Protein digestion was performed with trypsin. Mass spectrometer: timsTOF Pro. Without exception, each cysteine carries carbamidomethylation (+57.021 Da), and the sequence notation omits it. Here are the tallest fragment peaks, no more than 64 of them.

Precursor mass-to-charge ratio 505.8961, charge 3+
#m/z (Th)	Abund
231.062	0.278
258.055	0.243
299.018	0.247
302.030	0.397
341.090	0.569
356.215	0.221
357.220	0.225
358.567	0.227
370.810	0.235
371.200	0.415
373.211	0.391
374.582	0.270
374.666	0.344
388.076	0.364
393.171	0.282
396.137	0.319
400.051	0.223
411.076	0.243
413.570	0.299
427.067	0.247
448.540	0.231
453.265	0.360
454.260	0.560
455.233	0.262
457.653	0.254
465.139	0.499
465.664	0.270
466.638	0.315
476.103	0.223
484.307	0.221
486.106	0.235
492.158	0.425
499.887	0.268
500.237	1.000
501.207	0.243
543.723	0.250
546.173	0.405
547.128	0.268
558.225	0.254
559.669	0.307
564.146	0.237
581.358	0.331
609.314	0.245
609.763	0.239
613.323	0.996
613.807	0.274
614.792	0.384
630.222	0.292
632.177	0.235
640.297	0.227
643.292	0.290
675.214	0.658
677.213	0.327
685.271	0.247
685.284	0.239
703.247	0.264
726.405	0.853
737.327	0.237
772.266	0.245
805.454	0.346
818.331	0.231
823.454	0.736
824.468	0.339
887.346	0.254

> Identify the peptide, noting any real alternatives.
#1 ECCDKPLLEKSH (secure)

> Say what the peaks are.
mz,ion
371.200,y3
500.237,y4
613.323,y5
726.405,y6
823.454,y7
613.807,y10 2+
805.454,y7-H2O
547.128,b4-H2O
675.214,b5-H2O
772.266,b6-H2O
499.887,precursor-H2O 3+
356.215,internal LLE
453.265,internal PLLE
454.260,internal DKPL
484.307,internal LLEK
501.207,internal CDKP
581.358,internal PLLEK

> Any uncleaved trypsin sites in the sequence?
Missed sites: 1, after K10.

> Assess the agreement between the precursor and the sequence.
The computed m/z is 505.9025; the error is therefore -12.7 ppm.

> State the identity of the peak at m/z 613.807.
m/z: 613.807 | Ion: y10 2+ | Description: the last 10 residues (CDKPLLEKSH), charge 2+

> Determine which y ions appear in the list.
y3, y4, y5, y6, y7 and y10.